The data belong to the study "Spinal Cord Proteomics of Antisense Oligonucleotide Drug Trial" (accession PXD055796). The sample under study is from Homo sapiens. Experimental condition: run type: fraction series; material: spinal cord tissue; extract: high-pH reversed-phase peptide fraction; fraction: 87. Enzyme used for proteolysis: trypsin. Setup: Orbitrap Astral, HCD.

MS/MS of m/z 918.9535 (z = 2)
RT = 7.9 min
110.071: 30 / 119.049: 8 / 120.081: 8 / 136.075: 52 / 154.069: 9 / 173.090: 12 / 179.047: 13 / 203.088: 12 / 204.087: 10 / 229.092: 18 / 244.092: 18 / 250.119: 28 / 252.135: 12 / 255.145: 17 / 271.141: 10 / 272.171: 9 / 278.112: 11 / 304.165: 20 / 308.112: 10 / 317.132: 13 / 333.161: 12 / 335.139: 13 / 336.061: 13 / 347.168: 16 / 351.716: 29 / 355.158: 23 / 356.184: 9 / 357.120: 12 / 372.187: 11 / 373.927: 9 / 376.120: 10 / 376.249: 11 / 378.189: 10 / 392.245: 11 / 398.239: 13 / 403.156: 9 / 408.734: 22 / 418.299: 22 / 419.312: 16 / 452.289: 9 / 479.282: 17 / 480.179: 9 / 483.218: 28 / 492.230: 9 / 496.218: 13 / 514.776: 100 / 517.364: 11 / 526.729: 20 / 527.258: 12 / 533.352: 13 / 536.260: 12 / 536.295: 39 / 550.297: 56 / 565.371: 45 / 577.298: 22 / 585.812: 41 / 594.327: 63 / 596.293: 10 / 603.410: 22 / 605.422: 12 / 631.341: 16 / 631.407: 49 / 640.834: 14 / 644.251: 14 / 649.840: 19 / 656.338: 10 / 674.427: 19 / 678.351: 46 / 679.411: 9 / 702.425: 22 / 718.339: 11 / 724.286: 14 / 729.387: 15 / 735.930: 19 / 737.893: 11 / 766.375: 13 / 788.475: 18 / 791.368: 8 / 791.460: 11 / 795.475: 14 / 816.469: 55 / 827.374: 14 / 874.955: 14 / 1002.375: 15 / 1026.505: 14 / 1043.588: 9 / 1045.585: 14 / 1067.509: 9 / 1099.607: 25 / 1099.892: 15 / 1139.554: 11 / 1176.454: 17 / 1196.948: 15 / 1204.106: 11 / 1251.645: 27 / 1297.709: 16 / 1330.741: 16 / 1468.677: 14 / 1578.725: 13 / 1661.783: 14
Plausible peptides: {"[TMTpro]-FLHNPDAAQGFVGC[Carbamidomethyl]": "almost certain, 99%"}
Elemental formula: C76[13C]7H122N20[15N]2O23S
Theoretical neutral mass: 1835.8949 Da
Precursor mass error: -1.4 ppm
Intensity explained: 29%
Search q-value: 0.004
Precursor neutral mass: 1835.892 Da
Stretches of unproven order: P5-A7, V12-G13
Labelled peaks: 550.30 b7^2, 816.47 b4, 678.35 b10^2, 565.37 b2, 585.81 b8^2, 110.07 immonium H, 483.22 internal-PDAAQ, 1099.61 b7, 355.16 internal-PDAA, 702.43 b3, 577.30 b8-NH3^2, 304.17 internal-GFV, 674.43 a3, 649.84 b9^2, 788.48 a4, 640.83 b9-H2O^2, 335.14 y3, 179.05 y1, 271.14 internal-AAQ, 452.29 b1, 120.08 immonium F